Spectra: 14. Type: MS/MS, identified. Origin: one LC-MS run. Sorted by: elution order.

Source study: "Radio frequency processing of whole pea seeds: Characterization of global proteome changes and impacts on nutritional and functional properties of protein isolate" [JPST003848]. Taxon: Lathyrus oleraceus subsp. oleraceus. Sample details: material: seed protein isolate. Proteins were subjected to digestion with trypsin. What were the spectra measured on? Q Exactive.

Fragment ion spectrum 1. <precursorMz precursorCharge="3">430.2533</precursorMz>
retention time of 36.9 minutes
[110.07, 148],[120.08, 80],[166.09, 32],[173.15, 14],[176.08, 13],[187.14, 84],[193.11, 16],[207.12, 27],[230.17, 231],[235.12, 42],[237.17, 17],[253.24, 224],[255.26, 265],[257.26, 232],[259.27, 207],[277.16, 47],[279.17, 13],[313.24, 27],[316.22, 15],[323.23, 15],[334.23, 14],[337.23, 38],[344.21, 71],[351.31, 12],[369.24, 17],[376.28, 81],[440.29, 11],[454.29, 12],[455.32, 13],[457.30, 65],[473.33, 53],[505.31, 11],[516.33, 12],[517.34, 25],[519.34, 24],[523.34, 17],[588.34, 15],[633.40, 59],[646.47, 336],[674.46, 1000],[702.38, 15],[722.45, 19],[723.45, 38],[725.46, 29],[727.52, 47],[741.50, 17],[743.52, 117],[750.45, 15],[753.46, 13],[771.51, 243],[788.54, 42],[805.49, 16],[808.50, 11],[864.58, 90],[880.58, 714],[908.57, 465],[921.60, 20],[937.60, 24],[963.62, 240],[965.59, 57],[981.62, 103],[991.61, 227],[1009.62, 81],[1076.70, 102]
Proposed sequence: [+229.1629]-NLMNNPK[+229.1629] [90%]
Ion assignments: 230.17 [cleaved tag]; 237.17 [y2 2+]; 316.22 [a1]; 344.21 [b1]; 376.28 [y1]; 455.32 [y2-H2O]; 457.30 [b2]; 473.33 [y2]; 588.34 [b3]; 702.38 [b4]

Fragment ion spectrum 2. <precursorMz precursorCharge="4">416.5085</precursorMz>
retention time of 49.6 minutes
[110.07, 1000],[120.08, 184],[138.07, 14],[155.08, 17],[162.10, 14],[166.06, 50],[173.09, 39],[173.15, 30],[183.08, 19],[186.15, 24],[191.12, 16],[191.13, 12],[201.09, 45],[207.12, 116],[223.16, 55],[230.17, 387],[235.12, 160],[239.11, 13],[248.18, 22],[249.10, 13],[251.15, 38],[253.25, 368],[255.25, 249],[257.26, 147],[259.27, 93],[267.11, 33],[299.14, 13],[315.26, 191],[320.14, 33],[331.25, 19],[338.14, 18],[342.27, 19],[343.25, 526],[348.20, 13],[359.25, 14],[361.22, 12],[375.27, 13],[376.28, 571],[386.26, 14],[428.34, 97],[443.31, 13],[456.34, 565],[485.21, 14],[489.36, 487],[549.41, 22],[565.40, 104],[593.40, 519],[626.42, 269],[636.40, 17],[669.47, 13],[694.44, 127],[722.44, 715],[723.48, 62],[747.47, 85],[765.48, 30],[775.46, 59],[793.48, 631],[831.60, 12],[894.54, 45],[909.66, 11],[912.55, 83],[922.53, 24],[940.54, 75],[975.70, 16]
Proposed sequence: [+229.1629]-LIHEAFPHIK[+229.1629] [99%]
Ion assignments: 110.07 [Imm-H]; 120.08 [Imm-F]; 173.09 [int EA-CO]; 183.08 [int EA-H2O]; 201.09 [int EA]; 207.12 [int PH-CO]; 223.16 [int IH-CO]; 230.17 [cleaved tag]; 235.12 [int PH]; 239.11 [int HE-CO]; 249.10 [int HE-H2O]; 251.15 [int IH]; 267.11 [int HE]; 315.26 [a1]; 320.14 [int HEA-H2O]; 338.14 [int HEA]; 343.25 [b1]; 348.20 [int PHI]; 359.25 [y1-NH3]; 376.28 [y1]; 428.34 [a2]; 456.34 [b2]; 485.21 [int HEAF]; 489.36 [y2]; 565.40 [a3]; 593.40 [b3]; 626.42 [y3]; 694.44 [a4]; 722.44 [b4]; 723.48 [y4]; 765.48 [a5]; 775.46 [b5-H2O]; 793.48 [b5]; 912.55 [a6]; 922.53 [b6-H2O]; 940.54 [b6]

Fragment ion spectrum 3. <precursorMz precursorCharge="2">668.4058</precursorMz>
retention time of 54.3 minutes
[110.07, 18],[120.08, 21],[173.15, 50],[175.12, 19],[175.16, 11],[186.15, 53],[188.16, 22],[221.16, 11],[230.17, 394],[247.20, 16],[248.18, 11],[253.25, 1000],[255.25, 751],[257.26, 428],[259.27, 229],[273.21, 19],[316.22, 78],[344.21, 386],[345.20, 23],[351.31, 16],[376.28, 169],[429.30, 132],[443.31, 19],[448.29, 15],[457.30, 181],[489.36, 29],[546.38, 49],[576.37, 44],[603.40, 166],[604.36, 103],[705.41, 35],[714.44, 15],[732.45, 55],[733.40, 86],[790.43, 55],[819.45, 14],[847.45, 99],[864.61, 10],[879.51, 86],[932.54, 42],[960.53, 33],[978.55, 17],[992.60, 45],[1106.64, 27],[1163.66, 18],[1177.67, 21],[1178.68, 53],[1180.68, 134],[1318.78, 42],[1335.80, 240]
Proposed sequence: [+229.1629]-NLFEGGIK[+229.1629] [99%]
Ion assignments: 120.08 [Imm-F]; 230.17 [cleaved tag]; 316.22 [a1]; 344.21 [b1]; 376.28 [y1]; 429.30 [a2]; 457.30 [b2]; 489.36 [y2]; 546.38 [y3]; 576.37 [a3]; 603.40 [y4]; 604.36 [b3]; 705.41 [a4]; 714.44 [y5-H2O]; 732.45 [y5]; 733.40 [b4]; 790.43 [b5]; 819.45 [a6]; 847.45 [b6]; 879.51 [y6]; 932.54 [a7]; 960.53 [b7]; 992.60 [y7]; 1335.80 [precursor]

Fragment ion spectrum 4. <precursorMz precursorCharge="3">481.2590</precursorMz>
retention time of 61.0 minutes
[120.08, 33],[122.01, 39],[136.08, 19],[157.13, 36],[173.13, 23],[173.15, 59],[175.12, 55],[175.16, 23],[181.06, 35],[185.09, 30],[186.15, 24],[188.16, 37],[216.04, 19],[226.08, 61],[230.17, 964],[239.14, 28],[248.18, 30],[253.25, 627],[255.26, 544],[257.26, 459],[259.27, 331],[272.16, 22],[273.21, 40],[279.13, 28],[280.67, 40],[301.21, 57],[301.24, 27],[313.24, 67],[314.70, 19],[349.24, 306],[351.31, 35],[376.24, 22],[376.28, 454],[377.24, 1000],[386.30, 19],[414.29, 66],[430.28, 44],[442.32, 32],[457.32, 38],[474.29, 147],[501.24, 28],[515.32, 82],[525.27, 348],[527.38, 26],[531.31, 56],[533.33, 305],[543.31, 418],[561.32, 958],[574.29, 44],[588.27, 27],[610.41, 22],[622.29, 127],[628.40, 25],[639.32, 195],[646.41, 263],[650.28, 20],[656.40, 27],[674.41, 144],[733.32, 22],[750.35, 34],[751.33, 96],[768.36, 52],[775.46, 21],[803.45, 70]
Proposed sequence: [+229.1629]-FPSIENC[+45.9877]K[+229.1629] [90%]
Ion assignments: 120.08 [Imm-F]; 185.09 [int PS]; 230.17 [cleaved tag]; 349.24 [a1]; 376.28 [y1]; 377.24 [b1]; 474.29 [b2]; 525.27 [y2]; 533.33 [a3]; 543.31 [b3-H2O]; 561.32 [b3]; 622.29 [y3-NH3]; 639.32 [y3]; 646.41 [a4]; 656.40 [b4-H2O]; 674.41 [b4]; 750.35 [y4-H2O]; 751.33 [y4-NH3]; 768.36 [y4]; 775.46 [a5]; 803.45 [b5]

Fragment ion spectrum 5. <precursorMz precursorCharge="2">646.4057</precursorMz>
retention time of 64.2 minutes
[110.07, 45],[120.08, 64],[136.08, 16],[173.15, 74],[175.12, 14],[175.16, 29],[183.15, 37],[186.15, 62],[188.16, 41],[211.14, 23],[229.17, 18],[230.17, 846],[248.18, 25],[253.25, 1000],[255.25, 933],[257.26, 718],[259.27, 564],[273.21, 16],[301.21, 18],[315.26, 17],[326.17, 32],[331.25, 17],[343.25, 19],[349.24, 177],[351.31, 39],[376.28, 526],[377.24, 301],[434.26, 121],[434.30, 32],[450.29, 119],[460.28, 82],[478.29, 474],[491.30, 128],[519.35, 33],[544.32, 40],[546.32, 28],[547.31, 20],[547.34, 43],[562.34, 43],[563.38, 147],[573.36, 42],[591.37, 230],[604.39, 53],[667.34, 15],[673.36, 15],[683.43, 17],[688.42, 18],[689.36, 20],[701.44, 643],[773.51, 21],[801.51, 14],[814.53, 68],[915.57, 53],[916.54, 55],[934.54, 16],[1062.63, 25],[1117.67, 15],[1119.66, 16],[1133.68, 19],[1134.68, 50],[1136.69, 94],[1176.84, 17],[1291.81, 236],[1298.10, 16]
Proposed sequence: [+229.1629]-FTLPLDK[+229.1629] [99%]
Ion assignments: 120.08 [Imm-F]; 230.17 [cleaved tag]; 326.17 [int PLD]; 349.24 [a1]; 376.28 [y1]; 377.24 [b1]; 450.29 [a2]; 460.28 [b2-H2O]; 478.29 [b2]; 491.30 [y2]; 563.38 [a3]; 573.36 [b3-H2O]; 591.37 [b3]; 604.39 [y3]; 683.43 [y4-H2O]; 688.42 [b4]; 701.44 [y4]; 773.51 [a5]; 801.51 [b5]; 814.53 [y5]; 915.57 [y6]; 916.54 [b6]; 1291.81 [precursor]

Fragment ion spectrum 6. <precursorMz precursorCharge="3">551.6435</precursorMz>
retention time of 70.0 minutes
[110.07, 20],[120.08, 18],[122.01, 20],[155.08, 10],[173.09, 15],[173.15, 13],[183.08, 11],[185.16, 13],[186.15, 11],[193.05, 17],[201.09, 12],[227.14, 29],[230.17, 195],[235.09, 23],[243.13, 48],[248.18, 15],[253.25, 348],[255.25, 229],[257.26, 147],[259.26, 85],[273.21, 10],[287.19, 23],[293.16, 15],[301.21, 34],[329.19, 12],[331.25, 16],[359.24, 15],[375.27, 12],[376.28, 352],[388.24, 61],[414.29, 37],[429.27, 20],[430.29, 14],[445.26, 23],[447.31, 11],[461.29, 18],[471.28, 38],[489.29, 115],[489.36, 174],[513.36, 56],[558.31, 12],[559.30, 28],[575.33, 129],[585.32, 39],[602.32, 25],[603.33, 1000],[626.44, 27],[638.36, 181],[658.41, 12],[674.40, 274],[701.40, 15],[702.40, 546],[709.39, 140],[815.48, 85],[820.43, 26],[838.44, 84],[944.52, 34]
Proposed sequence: [+229.1629]-GTTNVLEAC[+45.9877]LK[+229.1629] [90%]
Ion assignments: 173.09 [int EA-CO]; 183.08 [int EA-H2O]; 201.09 [int EA]; 230.17 [cleaved tag]; 243.13 [int LE]; 287.19 [b1]; 376.28 [y1]; 388.24 [b2]; 461.29 [a3]; 471.28 [b3-H2O]; 489.29 [b3]; 489.36 [y2]; 575.33 [a4]; 585.32 [b4-H2O]; 603.33 [b4]; 638.36 [y3]; 674.40 [a5]; 702.40 [b5]; 709.39 [y4]; 815.48 [b6]; 820.43 [y5-H2O]; 838.44 [y5]; 944.52 [b7]

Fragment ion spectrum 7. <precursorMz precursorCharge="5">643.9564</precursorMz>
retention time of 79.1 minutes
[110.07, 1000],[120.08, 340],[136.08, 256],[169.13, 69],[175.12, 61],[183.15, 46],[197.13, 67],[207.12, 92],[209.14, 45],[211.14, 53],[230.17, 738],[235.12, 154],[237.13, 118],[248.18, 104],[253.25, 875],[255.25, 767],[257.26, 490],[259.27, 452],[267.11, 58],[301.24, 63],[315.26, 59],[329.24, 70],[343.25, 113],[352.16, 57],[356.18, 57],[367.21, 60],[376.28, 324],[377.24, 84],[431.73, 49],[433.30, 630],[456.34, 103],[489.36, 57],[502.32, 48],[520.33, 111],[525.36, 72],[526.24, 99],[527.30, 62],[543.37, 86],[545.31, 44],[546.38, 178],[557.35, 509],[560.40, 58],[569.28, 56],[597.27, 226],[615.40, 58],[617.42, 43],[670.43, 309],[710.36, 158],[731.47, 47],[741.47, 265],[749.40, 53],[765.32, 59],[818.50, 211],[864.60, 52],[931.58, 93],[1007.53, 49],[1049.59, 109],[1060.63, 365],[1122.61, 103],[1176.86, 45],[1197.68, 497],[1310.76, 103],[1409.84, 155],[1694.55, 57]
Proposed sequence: [+229.1629]-LLSQFLEHLVSEGSQDVHVHNALGK[+229.1629] [99%]
Ion assignments: 110.07 [Imm-H]; 120.08 [Imm-F]; 230.17 [cleaved tag]; 315.26 [a1]; 343.25 [b1]; 352.16 [int DVH]; 376.28 [y1]; 433.30 [y2]; 456.34 [b2]; 525.36 [b3-H2O]; 543.37 [b3]; 546.38 [y3]; 617.42 [y4]; 731.47 [y5]; 818.50 [b5]; 931.58 [b6]; 1060.63 [b7]; 1197.68 [b8]; 1310.76 [b9]; 1409.84 [b10]

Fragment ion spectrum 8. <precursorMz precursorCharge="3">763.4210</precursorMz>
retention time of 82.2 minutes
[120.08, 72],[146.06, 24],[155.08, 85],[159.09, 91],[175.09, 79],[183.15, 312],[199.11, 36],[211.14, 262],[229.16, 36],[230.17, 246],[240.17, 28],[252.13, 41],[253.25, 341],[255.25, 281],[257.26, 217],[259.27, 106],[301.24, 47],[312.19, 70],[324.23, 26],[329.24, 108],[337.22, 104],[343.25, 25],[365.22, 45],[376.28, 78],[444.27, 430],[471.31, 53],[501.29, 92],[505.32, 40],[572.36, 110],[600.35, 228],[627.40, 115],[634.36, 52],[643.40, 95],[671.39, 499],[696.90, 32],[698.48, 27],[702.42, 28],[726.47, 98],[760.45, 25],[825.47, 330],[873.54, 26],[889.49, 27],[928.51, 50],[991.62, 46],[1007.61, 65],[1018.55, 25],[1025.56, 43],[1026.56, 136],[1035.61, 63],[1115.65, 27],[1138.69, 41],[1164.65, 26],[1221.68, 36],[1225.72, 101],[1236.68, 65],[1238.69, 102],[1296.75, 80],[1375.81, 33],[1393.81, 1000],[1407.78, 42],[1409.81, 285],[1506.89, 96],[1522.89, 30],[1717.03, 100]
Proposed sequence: [+229.1629]-IQVGVFSATMPPEALEITR [90%]
Ion assignments: 120.08 [Imm-F]; 230.17 [cleaved tag]; 343.25 [b1]; 471.31 [b2]; 627.40 [b4]; 698.48 [a5]; 702.42 [y6]; 726.47 [b5]; 873.54 [b6]; 928.51 [y8]; 1025.56 [y9]

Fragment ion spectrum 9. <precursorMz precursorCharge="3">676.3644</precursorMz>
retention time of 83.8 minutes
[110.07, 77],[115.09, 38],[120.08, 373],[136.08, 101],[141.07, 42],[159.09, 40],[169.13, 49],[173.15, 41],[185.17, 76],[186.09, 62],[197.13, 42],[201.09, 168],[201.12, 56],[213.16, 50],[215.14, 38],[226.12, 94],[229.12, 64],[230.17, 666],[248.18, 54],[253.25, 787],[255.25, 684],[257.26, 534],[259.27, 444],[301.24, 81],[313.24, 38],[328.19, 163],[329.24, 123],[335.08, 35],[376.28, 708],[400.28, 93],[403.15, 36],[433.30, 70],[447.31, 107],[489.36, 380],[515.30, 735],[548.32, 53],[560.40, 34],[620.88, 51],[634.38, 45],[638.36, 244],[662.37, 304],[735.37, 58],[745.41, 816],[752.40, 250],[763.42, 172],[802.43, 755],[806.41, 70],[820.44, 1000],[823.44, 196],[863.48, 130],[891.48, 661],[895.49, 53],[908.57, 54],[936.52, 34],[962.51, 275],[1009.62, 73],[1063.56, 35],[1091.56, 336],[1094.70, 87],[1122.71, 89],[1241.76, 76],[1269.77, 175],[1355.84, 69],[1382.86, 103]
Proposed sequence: [+229.1629]-VADFTGAAELANC[+45.9877]LK[+229.1629] [90%]
Ion assignments: 120.08 [Imm-F]; 186.09 [int AN]; 201.09 [int AE]; 230.17 [cleaved tag]; 301.24 [a1]; 329.24 [b1]; 335.08 [int ANC[+45.9877]]; 376.28 [y1]; 400.28 [b2]; 489.36 [y2]; 515.30 [b3]; 634.38 [a4]; 638.36 [y3]; 662.37 [b4]; 735.37 [y4-NH3]; 745.41 [b5-H2O]; 752.40 [y4]; 763.42 [b5]; 802.43 [b6-H2O]; 806.41 [y5-NH3]; 820.44 [b6]; 823.44 [y5]; 863.48 [a7]; 891.48 [b7]; 936.52 [y6]; 962.51 [b8]; 1063.56 [a9]; 1091.56 [b9]

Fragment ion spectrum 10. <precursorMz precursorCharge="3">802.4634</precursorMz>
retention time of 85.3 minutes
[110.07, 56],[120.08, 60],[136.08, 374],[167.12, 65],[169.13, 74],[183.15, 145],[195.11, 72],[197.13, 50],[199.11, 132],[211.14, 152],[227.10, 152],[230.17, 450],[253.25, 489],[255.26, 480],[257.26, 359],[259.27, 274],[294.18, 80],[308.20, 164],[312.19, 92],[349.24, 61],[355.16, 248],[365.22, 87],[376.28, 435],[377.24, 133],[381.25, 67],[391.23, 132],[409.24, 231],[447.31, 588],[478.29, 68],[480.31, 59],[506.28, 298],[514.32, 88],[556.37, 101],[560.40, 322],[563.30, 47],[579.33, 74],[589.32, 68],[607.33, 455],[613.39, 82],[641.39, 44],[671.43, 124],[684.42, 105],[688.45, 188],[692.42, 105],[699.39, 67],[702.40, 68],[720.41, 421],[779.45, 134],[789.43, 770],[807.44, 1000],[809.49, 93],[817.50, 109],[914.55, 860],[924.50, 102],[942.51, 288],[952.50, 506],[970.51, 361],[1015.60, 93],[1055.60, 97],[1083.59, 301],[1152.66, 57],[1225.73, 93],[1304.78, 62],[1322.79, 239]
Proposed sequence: [+229.1629]-FETLSYLPPLTPEQLAK[+229.1629] [99%]
Ion assignments: 120.08 [Imm-F]; 136.08 [Imm-Y]; 167.12 [int PP-CO]; 183.15 [int LP-CO]; 195.11 [int PP]; 199.11 [int TP]; 211.14 [int LP]; 227.10 [int PE]; 230.17 [cleaved tag]; 294.18 [int PLT-H2O]; 308.20 [int LPP]; 312.19 [int PLT]; 349.24 [a1]; 355.16 [int PEQ]; 376.28 [y1]; 377.24 [b1]; 409.24 [int PPLT]; 447.31 [y2]; 478.29 [a2]; 506.28 [b2]; 560.40 [y3]; 579.33 [a3]; 589.32 [b3-H2O]; 607.33 [b3]; 671.43 [y4-NH3]; 688.45 [y4]; 692.42 [a4]; 702.40 [b4-H2O]; 720.41 [b4]; 779.45 [a5]; 789.43 [b5-H2O]; 807.44 [b5]; 817.50 [y5]; 914.55 [y6]; 942.51 [a6]; 952.50 [b6-H2O]; 970.51 [b6]; 1015.60 [y7]; 1055.60 [a7]; 1083.59 [b7]; 1225.73 [y9]; 1304.78 [y10-H2O]; 1322.79 [y10]

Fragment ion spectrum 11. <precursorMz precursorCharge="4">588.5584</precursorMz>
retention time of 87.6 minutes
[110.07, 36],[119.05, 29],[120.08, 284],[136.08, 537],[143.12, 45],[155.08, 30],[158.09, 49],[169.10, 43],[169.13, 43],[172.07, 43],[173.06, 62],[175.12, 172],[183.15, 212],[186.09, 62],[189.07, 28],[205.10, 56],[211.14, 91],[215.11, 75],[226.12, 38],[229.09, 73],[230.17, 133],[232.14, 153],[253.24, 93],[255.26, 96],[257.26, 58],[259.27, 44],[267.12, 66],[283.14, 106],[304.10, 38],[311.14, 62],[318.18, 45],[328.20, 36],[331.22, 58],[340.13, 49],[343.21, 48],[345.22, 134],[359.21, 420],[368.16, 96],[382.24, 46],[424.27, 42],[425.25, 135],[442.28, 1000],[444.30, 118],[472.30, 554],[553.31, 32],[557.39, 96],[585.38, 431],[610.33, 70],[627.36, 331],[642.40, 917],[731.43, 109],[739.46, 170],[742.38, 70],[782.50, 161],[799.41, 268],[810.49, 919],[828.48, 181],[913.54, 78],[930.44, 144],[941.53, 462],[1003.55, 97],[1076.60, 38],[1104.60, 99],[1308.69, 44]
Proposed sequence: [+229.1629]-ELIGPAMYFGLMGDGQPIGR [99%]
Ion assignments: 120.08 [Imm-F]; 136.08 [Imm-Y]; 155.08 [int GP]; 158.09 [y1-NH3]; 169.10 [int PA]; 173.06 [int GD]; 175.12 [y1]; 183.15 [int PI-CO]; 186.09 [int GQ]; 189.07 [int MG]; 205.10 [int FG]; 211.14 [int PI]; 215.11 [y2-NH3]; 226.12 [int QP]; 230.17 [cleaved tag]; 232.14 [y2]; 283.14 [int YF-CO]; 304.10 [int MGD]; 311.14 [int YF]; 318.18 [int FGL]; 328.20 [y3-NH3]; 331.22 [a1]; 345.22 [y3]; 359.21 [b1]; 368.16 [int YFG]; 424.27 [y4-H2O]; 425.25 [y4-NH3]; 442.28 [y4]; 444.30 [a2]; 472.30 [b2]; 553.31 [y5-NH3]; 557.39 [a3]; 585.38 [b3]; 610.33 [y6-NH3]; 627.36 [y6]; 642.40 [b4]; 739.46 [b5]; 742.38 [y7]; 782.50 [a6]; 799.41 [y8]; 810.49 [b6]; 913.54 [a7]; 930.44 [y9]; 941.53 [b7]; 1076.60 [a8]; 1104.60 [b8]; 1308.69 [b10]

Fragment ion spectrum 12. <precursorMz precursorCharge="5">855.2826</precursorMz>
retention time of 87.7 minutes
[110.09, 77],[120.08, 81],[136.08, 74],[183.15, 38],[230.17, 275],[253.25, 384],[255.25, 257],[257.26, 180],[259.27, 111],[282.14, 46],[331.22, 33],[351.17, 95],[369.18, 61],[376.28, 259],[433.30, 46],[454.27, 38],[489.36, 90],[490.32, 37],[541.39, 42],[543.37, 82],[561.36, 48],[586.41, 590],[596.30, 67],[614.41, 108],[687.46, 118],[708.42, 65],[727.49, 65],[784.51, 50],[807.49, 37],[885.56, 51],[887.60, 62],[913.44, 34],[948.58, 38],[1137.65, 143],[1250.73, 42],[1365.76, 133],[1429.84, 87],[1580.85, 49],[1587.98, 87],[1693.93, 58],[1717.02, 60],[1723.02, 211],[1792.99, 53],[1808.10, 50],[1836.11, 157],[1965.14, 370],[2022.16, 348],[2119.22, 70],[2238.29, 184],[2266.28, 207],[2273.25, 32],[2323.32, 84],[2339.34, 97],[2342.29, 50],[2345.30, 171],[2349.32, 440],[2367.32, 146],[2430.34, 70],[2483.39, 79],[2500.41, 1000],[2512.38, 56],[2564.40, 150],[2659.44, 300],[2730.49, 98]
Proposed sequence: [+229.1629]-TLVAIGTHDLDK[+229.1629]LEGPFTYEALPPSSINFTPLK[+229.1629] [99%]
Ion assignments: 120.08 [Imm-F]; 136.08 [Imm-Y]; 230.17 [cleaved tag]; 282.14 [int PPS]; 331.22 [b1]; 369.18 [int PPSS]; 376.28 [y1]; 489.36 [y2]; 543.37 [b3]; 586.41 [y3]; 596.30 [int PPSSIN]; 614.41 [b4]; 687.46 [y4]; 727.49 [b5]; 784.51 [b6]; 885.56 [b7]; 948.58 [y6]; 1137.65 [b9]; 1250.73 [b10]; 1365.76 [b11]; 1429.84 [y11]; 1723.02 [b12]; 1808.10 [a13]; 1836.11 [b13]; 1965.14 [b14]; 2022.16 [b15]; 2119.22 [b16]; 2238.29 [a17]; 2266.28 [b17]; 2339.34 [a18]; 2349.32 [b18-H2O]; 2367.32 [b18]; 2512.38 [b19-H2O]; 2659.44 [b20]; 2730.49 [b21]

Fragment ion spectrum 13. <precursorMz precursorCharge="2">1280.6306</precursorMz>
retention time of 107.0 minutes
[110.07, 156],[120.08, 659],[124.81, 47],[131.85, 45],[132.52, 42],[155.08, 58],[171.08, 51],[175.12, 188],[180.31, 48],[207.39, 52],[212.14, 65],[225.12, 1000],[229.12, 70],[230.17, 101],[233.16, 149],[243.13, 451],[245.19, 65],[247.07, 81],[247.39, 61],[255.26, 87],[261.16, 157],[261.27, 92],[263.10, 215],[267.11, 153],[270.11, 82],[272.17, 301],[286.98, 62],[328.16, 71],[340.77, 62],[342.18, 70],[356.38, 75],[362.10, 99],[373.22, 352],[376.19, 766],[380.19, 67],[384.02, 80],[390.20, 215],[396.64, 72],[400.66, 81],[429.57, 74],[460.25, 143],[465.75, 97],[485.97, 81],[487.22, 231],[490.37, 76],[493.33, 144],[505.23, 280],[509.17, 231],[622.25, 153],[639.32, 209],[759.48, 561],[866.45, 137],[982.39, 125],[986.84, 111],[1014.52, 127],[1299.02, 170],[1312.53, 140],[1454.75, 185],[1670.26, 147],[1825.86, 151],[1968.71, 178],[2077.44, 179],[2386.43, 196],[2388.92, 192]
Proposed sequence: [+42.0106]-SLFDMDLSGVVNNLFNLHETPR [90%]
Ion assignments: 110.07 [Imm-H]; 120.08 [Imm-F]; 175.12 [y1]; 225.12 [b2-H2O]; 243.13 [b2]; 272.17 [y2]; 328.16 [int VNN]; 342.18 [int NNL]; 362.10 [int DMD]; 373.22 [y3]; 376.19 [int LFD]; 380.19 [int LHE]; 390.20 [b3]; 487.22 [b4-H2O]; 505.23 [b4]; 509.17 [int FDMD]; 639.32 [y5]; 866.45 [y7]

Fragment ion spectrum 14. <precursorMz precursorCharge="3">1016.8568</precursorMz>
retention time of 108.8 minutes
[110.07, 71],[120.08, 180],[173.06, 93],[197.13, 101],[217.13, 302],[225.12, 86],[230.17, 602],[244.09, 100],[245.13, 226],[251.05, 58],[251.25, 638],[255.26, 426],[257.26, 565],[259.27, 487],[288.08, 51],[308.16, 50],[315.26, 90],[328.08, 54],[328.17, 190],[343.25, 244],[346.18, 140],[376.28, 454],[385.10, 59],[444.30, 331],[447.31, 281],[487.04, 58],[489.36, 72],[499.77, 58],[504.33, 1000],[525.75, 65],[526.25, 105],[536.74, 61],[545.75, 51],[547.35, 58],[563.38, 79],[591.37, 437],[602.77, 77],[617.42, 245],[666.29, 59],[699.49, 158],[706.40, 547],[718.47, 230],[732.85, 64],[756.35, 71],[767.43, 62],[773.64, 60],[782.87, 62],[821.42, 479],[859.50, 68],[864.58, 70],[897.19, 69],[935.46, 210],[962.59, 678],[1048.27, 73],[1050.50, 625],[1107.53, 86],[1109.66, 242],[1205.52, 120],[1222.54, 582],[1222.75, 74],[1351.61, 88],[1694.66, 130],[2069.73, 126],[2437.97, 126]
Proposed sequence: [+229.1629]-LTFDDNDGDQLTC[+45.9877]IIFPFTIGAK[+229.1629] [90%]
Ion assignments: 120.08 [Imm-F]; 173.06 [int DG]; 217.13 [int FP-CO]; 230.17 [cleaved tag]; 244.09 [int DQ]; 245.13 [int FP]; 251.05 [int TC[+45.9877]]; 288.08 [int DGD]; 315.26 [a1]; 328.17 [int PFT-H2O]; 343.25 [b1]; 346.18 [int PFT]; 376.28 [y1]; 444.30 [b2]; 447.31 [y2]; 504.33 [y3]; 563.38 [a3]; 591.37 [b3]; 617.42 [y4]; 706.40 [b4]; 718.47 [y5]; 821.42 [b5]; 935.46 [b6]; 962.59 [y7]; 1050.50 [b7]; 1109.66 [y8]; 1205.52 [b9-NH3]; 1222.54 [b9]; 1222.75 [y9]